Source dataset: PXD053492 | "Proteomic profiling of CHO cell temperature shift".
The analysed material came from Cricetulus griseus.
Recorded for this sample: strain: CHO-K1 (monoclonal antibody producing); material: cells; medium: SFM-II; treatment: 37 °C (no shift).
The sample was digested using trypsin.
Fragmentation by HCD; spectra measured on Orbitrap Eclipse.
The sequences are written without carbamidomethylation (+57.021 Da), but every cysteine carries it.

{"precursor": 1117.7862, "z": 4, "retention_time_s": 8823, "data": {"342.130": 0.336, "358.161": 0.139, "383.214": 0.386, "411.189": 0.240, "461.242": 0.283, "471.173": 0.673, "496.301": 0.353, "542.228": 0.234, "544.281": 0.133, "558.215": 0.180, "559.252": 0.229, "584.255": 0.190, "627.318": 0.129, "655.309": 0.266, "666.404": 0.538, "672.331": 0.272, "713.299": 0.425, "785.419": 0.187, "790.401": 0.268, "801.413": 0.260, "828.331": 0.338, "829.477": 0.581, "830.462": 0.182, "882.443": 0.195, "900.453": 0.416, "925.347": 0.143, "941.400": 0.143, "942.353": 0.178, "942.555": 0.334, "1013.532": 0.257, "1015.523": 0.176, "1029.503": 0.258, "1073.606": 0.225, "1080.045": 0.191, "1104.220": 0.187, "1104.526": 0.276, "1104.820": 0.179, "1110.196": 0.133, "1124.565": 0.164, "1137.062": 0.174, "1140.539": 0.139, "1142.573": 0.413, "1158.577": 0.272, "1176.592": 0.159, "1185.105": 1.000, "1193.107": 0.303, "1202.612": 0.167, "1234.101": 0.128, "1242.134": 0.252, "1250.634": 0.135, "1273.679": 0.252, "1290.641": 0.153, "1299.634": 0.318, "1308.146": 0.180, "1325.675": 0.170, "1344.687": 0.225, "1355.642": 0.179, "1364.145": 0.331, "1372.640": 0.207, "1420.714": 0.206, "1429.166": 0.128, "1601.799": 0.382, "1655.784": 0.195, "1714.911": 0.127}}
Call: QALDMILDLEP[Oxidation]DEELEDNPNQSDLIEQAAEMLYGLIHAR
Confidence: 0.98
Runners-up: n/a
Modifications: oxidation on P11; Precursor mass error: +1.3 ppm; Backbone bonds with an ion: 23 of 38; Order not shown by the fragments: Q1-M5, P11-E14, P19-Q21, S22-L24, E26-Q27, G34-L35, H37-R39
Assignments:
1185.105 → y21^2
829.477 → y7
666.404 → y6
900.453 → b8
1142.573 → b10
383.214 → y3
1601.799 → y14
496.301 → y4
942.555 → y8
1364.145 → y24^2
1299.634 → y23^2
672.331 → b6
790.401 → y21^3
655.309 → b6-17
801.413 → y14^2
1013.532 → b9
1242.134 → y22^2
1273.679 → y11
411.189 → b4-17
542.228 → b5-17
559.252 → b5
1344.687 → y12
1073.606 → y9
1420.714 → y25^2
882.443 → b8-18
785.419 → b7
1355.642 → y24-17^2
1015.523 → y18^2
1202.612 → y10
1124.565 → b10-18
1176.592 → y21-17^2
1290.641 → y23-18^2
358.161 → int DLE
1714.911 → y15